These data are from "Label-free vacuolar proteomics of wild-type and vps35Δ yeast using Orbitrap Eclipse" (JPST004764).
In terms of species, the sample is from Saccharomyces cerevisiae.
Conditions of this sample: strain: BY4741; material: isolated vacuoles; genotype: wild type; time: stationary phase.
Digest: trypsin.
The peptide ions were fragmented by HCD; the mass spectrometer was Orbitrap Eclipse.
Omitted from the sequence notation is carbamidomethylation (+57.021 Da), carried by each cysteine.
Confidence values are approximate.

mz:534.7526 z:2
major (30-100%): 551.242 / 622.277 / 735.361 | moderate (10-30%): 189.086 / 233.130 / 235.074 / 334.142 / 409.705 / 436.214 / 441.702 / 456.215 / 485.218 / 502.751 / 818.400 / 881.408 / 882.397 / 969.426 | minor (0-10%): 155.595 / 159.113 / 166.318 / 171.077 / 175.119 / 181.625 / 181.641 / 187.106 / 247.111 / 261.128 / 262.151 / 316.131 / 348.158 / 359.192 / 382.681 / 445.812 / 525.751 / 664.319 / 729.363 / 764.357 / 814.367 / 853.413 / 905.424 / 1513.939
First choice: VSM(ox)IADSSSR
Certainty: 99%
Modified residues: oxidation on M3
Elemental formula: C41H73N13O18S
Calculated monoisotopic mass: 1067.4917 Da
Precursor mass error: -1.0 ppm
Species: Saccharomyces cerevisiae
Neutral mass: 1067.491 Da
Assigned peaks:
a2: 159.11
y1: 175.12
b2: 187.11
int(M(ox)I-CO): 233.13
int(SM(ox)): 235.07
int(M(ox)I): 261.13
y2: 262.15
b3-H2O: 316.13
b3: 334.14
int(SM(ox)I): 348.16
y8-CH4SO²⁺: 409.71
y4: 436.21
y8²⁺: 441.70
y9²⁺: 485.22
precursor-CH4SO²⁺: 502.75
precursor-H2O²⁺: 525.75
y5: 551.24
y6: 622.28
y7: 735.36
y8-CH4SO: 818.40
y8: 882.40
y9: 969.43